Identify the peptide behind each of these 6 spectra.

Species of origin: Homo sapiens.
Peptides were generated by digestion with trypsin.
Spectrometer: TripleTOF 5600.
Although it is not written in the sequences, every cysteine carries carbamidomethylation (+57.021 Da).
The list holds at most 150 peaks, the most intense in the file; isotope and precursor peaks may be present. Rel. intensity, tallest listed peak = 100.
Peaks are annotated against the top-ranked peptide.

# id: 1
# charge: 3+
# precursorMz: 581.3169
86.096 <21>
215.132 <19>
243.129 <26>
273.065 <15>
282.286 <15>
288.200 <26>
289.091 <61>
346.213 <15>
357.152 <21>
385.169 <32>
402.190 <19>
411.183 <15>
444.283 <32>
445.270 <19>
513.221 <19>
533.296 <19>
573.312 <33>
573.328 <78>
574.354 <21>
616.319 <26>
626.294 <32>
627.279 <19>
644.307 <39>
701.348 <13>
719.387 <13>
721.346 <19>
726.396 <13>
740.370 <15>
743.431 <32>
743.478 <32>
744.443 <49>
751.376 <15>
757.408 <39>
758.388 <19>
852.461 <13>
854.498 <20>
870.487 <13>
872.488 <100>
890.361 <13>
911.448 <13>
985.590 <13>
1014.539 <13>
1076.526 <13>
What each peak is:
m/z 86.096: imm(L/I)
m/z 243.129: b_2
m/z 288.200: y_2
m/z 444.283: y_4
m/z 513.221: b_4-H2O
m/z 573.328: y_5
m/z 626.294: b_5-H2O
m/z 627.279: b_5-NH3
m/z 644.307: b_5
m/z 726.396: y_7-NH3
m/z 740.370: b_6-NH3
m/z 743.431: y_7
m/z 852.461: b_7-H2O
m/z 870.487: b_7
m/z 872.488: y_8
Peptide call: ELCQLLLEGLEGVLR - 0.90

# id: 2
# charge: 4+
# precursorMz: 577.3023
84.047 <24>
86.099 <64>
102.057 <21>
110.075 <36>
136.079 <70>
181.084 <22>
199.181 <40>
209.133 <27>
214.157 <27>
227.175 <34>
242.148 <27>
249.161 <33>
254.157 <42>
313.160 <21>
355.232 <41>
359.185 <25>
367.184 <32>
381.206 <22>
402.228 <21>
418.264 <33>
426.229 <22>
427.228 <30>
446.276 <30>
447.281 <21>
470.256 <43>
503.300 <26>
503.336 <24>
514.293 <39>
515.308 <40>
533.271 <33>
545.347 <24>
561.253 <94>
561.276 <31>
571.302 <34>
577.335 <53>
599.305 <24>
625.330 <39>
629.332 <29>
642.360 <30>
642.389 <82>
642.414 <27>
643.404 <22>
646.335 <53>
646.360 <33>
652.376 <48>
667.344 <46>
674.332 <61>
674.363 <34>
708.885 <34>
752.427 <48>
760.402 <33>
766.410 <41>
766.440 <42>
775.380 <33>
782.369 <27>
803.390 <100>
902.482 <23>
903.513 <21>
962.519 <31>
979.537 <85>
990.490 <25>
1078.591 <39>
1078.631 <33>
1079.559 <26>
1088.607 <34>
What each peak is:
m/z 86.099: imm(L/I)
m/z 254.157: b_2
m/z 426.229: int. PTNI
m/z 427.228: int. VNVN
m/z 561.253: b_4
m/z 652.376: y_5
m/z 674.332: b_5
m/z 752.427: y_13++
m/z 766.440: y_6
m/z 803.390: b_6
m/z 962.519: y_8-NH3
m/z 979.537: y_8
m/z 1078.631: y_9
Peptide call: RPFCIEPTNIVNVNHVIQR - 0.90

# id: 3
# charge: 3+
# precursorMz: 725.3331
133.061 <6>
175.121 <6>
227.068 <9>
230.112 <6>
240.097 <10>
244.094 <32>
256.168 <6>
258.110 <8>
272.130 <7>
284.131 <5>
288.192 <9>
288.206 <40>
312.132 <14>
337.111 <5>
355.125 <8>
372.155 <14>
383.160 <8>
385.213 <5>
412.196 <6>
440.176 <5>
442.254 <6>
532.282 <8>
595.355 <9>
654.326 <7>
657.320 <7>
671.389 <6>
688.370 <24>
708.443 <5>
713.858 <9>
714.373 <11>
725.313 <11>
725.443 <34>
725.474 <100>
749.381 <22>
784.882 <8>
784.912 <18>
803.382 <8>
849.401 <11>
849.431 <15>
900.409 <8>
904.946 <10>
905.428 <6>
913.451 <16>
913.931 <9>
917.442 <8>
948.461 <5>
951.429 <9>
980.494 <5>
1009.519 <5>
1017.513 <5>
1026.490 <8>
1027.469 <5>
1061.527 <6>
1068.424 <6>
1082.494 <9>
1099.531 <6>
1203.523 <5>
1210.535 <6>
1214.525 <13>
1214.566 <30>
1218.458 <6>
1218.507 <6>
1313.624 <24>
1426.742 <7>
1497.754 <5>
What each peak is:
m/z 175.121: y_1
m/z 657.320: y_11++
m/z 713.858: y_12++
m/z 749.381: y_13++
m/z 948.461: y_8
m/z 1313.624: y_11
m/z 1426.742: y_12
m/z 1497.754: y_13
Peptide call: CQMEQALHLDFGTELEPR - 0.90

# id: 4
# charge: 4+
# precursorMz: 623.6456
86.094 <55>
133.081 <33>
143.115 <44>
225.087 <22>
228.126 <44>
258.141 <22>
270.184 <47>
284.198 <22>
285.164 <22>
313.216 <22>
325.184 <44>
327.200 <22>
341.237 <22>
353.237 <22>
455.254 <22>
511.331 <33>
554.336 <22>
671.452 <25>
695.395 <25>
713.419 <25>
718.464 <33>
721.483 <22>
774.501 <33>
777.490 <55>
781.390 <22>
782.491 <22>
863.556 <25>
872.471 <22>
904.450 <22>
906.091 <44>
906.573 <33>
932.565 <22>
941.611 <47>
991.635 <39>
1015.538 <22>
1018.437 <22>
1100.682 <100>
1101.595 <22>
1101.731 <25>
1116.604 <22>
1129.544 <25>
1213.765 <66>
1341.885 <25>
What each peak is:
m/z 86.094: imm(L/I)
m/z 258.141: y_3-NH3
m/z 270.184: int. GIV
m/z 284.198: int. LGL
m/z 511.331: b_6
m/z 671.452: y_12++
m/z 774.501: y_23+++
m/z 782.491: b_24+++
m/z 906.091: y_17++
m/z 941.611: y_18++
m/z 1100.682: y_10
m/z 1213.765: y_11
m/z 1341.885: y_12
Peptide call: GLGLGIVAGSLLVKLPQVFKILGAK - 0.90

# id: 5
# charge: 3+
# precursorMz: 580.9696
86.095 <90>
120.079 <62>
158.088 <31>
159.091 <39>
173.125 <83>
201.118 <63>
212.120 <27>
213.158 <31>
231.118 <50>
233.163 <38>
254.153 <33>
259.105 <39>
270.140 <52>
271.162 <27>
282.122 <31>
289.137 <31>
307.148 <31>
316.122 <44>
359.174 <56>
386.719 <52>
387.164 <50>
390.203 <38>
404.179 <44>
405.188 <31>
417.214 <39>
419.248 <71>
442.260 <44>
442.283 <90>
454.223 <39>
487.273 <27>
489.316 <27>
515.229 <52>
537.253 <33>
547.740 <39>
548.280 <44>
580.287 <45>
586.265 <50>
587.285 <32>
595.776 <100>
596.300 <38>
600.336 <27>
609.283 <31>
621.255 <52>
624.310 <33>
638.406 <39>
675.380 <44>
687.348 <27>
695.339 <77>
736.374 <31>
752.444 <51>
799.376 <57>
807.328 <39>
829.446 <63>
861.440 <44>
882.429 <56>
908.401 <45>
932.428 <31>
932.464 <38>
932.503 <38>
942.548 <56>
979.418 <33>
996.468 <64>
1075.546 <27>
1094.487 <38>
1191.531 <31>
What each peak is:
m/z 86.095: imm(L/I)
m/z 120.079: imm(F)
m/z 159.091: imm(W)
m/z 259.105: b_2
m/z 316.122: b_3
m/z 386.719: y_6++
m/z 387.164: b_4
m/z 515.229: b_5
m/z 586.265: b_6
m/z 675.380: y_5
m/z 799.376: b_8
m/z 829.446: y_7
m/z 942.548: y_8
Peptide call: [-17.0265]-QFGAQANVIGPWIQTK - 0.99

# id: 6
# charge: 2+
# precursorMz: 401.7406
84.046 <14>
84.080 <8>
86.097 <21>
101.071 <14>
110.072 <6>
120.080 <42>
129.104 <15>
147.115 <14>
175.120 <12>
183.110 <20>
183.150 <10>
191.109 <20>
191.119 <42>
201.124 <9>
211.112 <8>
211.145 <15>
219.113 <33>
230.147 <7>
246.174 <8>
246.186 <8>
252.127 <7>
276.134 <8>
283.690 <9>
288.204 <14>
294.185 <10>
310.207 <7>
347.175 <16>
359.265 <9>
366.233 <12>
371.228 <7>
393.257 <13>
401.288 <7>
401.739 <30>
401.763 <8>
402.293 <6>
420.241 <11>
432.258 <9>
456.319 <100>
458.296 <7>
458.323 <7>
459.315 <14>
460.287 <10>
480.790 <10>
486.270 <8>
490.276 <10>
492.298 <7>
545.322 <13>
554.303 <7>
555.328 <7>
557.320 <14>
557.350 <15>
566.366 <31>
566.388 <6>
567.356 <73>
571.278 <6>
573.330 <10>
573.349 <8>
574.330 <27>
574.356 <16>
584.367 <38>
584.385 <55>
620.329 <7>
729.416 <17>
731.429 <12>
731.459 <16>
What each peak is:
m/z 84.046: imm(Q-NH3)
m/z 86.097: imm(L/I)
m/z 101.071: imm(Q)
m/z 120.080: imm(F)
m/z 129.104: y_1-H2O
m/z 147.115: y_1
m/z 183.150: int. PL-CO
m/z 191.119: a_2
m/z 211.145: int. PL
m/z 219.113: b_2
m/z 246.186: y_2
m/z 347.175: b_3
m/z 359.265: y_3
m/z 366.233: y_6++
m/z 456.319: y_4
m/z 557.320: b_5
m/z 567.356: y_5-NH3
m/z 584.385: y_5
m/z 731.459: y_6
Peptide call: AFQPLVK - 0.99